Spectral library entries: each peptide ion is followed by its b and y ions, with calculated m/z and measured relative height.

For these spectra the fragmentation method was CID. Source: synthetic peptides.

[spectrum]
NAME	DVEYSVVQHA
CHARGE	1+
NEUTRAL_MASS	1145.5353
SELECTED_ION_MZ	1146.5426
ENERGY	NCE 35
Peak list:
344.145 40 = b_3;
355.172 60 = y_3;
454.241 190 = y_4;
507.209 70 = b_4;
553.309 70 = y_5;
594.241 60 = b_5;
640.341 150 = y_6;
693.309 190 = b_6;
792.377 260 = b_7;
803.405 300 = y_7;
920.436 110 = b_8;
932.447 120 = y_8;
1031.516 320 = y_9;
1057.495 999 = b_9

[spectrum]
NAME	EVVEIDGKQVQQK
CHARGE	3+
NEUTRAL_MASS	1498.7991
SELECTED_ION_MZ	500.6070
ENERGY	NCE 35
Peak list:
229.118 50 = b_2;
403.230 20 = y_3;
408.240 70 = y_7^2;
457.229 20 = b_4;
465.754 509 = y_8^2;
522.296 579 = y_9^2;
586.817 999 = y_10^2;
630.357 20 = y_5;
636.351 150 = y_11^2

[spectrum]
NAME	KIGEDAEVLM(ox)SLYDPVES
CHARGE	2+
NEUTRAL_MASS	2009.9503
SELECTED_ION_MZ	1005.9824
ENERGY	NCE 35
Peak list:
428.250 20 = b_4;
431.214 420 = y_4;
478.258 20 = b_9^2;
543.277 60 = b_5;
546.241 240 = y_5;
614.314 60 = b_6;
651.834 10 = b_12^2;
709.304 160 = y_6;
733.366 80 = b_13^2;
743.357 190 = b_7;
790.879 60 = b_14^2;
822.388 100 = y_7;
839.406 100 = b_15^2;
842.425 509 = b_8;
888.940 490 = b_16^2;
909.420 250 = y_8;
953.461 999 = b_17^2;
955.509 390 = b_9;
1056.455 200 = y_9;
1102.545 390 = b_10;
1169.539 310 = y_10;
1189.577 120 = b_11;
1268.608 80 = y_11;
1302.661 370 = b_12;
1397.651 30 = y_12;
1465.724 549 = b_13;
1468.688 40 = y_13;
1580.751 789 = b_14;
1583.714 40 = y_14;
1769.779 30 = y_16;
1776.872 20 = b_16;
1882.863 20 = y_17

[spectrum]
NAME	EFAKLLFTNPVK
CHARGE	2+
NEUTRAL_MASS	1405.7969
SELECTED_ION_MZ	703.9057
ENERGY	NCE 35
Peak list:
246.181 10 = y_2;
277.118 40 = b_2;
343.234 200 = y_3;
348.155 40 = b_3;
457.277 130 = y_4;
476.250 80 = b_4;
530.332 120 = y_9^2;
532.792 10 = b_9^2;
558.325 230 = y_5;
565.850 220 = y_10^2;
581.319 20 = b_10^2;
589.334 160 = b_5;
630.853 30 = b_11^2;
639.384 140 = y_11^2;
705.393 20 = y_6;
818.477 999 = y_7;
849.487 70 = b_7;
931.561 939 = y_8;
950.535 50 = b_8;
1059.656 140 = y_9;
1064.578 140 = b_9;
1130.693 90 = y_10;
1260.699 90 = b_11

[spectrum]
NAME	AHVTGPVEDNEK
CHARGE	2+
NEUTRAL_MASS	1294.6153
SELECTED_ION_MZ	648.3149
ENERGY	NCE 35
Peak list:
209.103 360 = b_2;
308.172 400 = b_3;
390.198 70 = y_3;
409.219 130 = b_4;
466.241 130 = b_5;
505.225 70 = y_4;
612.796 200 = y_11^2;
634.268 60 = y_5;
662.362 40 = b_7;
791.405 60 = b_8;
830.389 320 = y_7;
887.411 509 = y_8;
906.432 70 = b_9;
988.458 999 = y_9;
1020.474 10 = b_10;
1087.527 729 = y_10;
1149.517 50 = b_11

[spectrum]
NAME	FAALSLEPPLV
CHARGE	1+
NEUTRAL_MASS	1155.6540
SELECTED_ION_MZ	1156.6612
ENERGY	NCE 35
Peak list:
425.276 999 = y_4;
554.318 50 = y_5;
603.350 10 = b_6;
732.393 150 = b_7;
754.435 30 = y_7;
829.445 80 = b_8;
867.519 20 = y_8;
926.498 30 = b_9;
938.556 20 = y_9;
1039.582 370 = b_10